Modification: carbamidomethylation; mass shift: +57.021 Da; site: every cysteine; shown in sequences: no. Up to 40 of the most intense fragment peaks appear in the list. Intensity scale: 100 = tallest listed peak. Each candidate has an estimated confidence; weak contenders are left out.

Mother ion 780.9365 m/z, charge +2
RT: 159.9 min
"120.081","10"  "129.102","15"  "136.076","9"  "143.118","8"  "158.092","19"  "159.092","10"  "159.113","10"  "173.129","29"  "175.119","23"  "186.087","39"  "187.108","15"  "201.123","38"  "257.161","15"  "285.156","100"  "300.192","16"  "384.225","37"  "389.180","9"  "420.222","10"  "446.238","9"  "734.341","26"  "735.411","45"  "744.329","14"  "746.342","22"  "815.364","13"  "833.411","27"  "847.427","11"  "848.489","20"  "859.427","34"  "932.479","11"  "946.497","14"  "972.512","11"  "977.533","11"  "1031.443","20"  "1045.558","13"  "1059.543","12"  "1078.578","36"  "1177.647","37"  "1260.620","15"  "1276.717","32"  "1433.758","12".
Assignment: NAVVVTELPYQLSK
Confidence: confident
Alternative assignments: none found
Formula: C71H117N17O22 | Theoretical neutral mass: 1559.8559 Da | Mass error: +1.6 ppm | Backbone bonds with an ion: 7 of 13 | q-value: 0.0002 | Order taken from the database: N1-A2, P9-K14
Identified fragments:
mz,ion
285.156,b3
735.411,y6
186.087,b2
384.225,b4
1177.647,y10
1078.578,y9
1276.717,y11
848.489,y7
158.092,a2
257.161,a3
129.102,y1-H2O
977.533,y8
136.076,imm Y
389.180,int PYQ
Probable second peptide in the scan: SIVSNSIINADAEAR, charge 2, m/z 780.40; its peaks: y1 175.119, b2 201.123, b3 300.192, y4 446.238, y7 746.342, y8 859.427, y9 972.512, y10 1059.543, y12 1260.620

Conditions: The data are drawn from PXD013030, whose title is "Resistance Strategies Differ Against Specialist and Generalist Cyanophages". Recorded for this sample: organism: Synechococcus; treatment: cyanophage infection. Proteins were digested with trypsin. Fragmentation was carried out by HCD, with Q Exactive as the instrument.